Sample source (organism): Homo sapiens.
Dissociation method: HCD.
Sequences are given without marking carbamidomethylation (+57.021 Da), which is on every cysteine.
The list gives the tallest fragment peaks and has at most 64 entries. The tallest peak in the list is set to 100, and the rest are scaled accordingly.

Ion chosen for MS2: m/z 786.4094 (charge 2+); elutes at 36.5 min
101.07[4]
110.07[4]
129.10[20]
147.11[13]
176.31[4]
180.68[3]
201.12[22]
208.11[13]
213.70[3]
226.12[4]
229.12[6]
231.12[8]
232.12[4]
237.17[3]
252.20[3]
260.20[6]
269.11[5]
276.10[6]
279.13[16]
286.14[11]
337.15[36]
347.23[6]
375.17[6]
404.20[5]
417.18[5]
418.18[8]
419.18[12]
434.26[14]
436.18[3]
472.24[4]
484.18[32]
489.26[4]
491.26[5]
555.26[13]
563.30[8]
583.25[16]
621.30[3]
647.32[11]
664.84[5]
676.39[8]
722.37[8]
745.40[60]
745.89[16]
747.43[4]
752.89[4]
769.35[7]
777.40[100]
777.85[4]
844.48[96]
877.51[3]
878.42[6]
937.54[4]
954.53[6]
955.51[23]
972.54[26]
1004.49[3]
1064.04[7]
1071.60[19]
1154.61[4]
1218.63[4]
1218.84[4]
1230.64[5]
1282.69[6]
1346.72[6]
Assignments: 147.11 y1 | 260.20 y2 | 347.23 y3 | 434.26 y4 | 563.30 y5 | 676.39 y6 | 747.43 y7 | 844.48 y8 | 972.54 y9 | 1071.60 y10 | 1218.63 y11 | 722.37 y13(2+) | 226.12 b2 | 129.10 y1-H2O | 954.53 y9-H2O | 955.51 y9-NH3 | 1282.69 y12-CH4SO | 664.84 y12-H2O(2+) | 208.11 b2-H2O | 337.15 b3-NH3 | 484.18 b4-NH3 | 583.25 b5-NH3 | 878.42 b8-H2O | 101.07 a1 | 777.40 prec-H2O(2+) | 201.12 internal SL | 276.10 internal QM[Oxidation]
Proposed peptides:
  QPQM[Oxidation]VQPALESSLK [secure]
Calculated mass: 1570.8025 Da
Precursor mass error: +1.1 ppm
From protein: Aldo-keto reductase family 1 member C4 (AKR1C4, P17516)
Protein positions: 91-104
Protein's organism: Homo sapiens
Order not shown by the fragments: none